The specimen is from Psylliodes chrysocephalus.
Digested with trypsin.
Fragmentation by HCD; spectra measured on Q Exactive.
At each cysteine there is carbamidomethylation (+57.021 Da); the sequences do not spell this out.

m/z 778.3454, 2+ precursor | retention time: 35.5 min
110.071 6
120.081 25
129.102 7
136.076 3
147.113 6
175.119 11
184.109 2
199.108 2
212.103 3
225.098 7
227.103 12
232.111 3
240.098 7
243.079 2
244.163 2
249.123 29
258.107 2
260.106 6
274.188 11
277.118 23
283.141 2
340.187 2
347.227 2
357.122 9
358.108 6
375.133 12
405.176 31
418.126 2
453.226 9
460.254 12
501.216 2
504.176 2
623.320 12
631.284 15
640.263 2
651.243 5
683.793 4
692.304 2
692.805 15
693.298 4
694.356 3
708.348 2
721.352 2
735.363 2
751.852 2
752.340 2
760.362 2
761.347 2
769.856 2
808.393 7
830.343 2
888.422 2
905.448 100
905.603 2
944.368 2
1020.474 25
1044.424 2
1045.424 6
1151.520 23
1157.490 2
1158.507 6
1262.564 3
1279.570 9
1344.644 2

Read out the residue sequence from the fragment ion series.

Precursor m/z 778.3454, charge 2+, neutral mass 1554.676 Da.

In the y series, reading runs from the C-terminus and begins at water plus a proton (19.018):
y1 175.119: +156.101 = R
y2 274.188: +99.069 = V
y? 460.254: +186.066 = a gap that fits W, or A + D, or E + G (order open)
y? 623.320: +163.066 = Y
y? 694.356: +71.036 = A
y? 808.393: +114.037 = N
y? 905.448: +97.055 = P
y? 1020.474: +115.026 = D
y? 1151.520: +131.046 = M
y? 1279.570: +128.050 = Q
The whole peptide (MH+) lies 276.11 above the last y ion, matching a gap that fits E + F (order open)

In the b series, reading runs from the N-terminus and begins at a proton (1.007):
b2 277.118: +276.111 = a gap that fits E + F (order open)
b3 405.176: +128.058 = Q
b5 651.243: +246.067 = a gap that fits D + M (order open)

Partial sequence: <gap 276.111>QMDPNAY<gap 186.066>VR.

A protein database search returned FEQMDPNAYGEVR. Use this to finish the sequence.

FE weighs 276.111, for the gap of 276.111.
GE weighs 186.064, for the gap of 186.066.
Total: 1554.677 Da calculated, 1554.676 Da from the precursor.

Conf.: very high
Fragment ions: F immonium = 120.081 | Y immonium = 136.076 | y1 = 175.119 | PN-CO internal = 184.109 | PN internal = 212.103 | QM-CO internal = 232.111 | EQ-H2O internal = 240.098 | a2 = 249.123 | EQ internal = 258.107 | QM internal = 260.106 | y2 = 274.188 | b2 = 277.118 | PNA internal = 283.141 | QMD internal = 375.133 | b3 = 405.176 | y8²⁺ = 453.226 | y4 = 460.254 | EQMD internal = 504.176 | y5 = 623.320 | y11-H2O²⁺ = 631.284 | b5 = 651.243 | y6 = 694.356 | y7 = 808.393 | y8-NH3 = 888.422 | y8 = 905.448 | y9 = 1020.474 | y10 = 1151.520 | y11 = 1279.570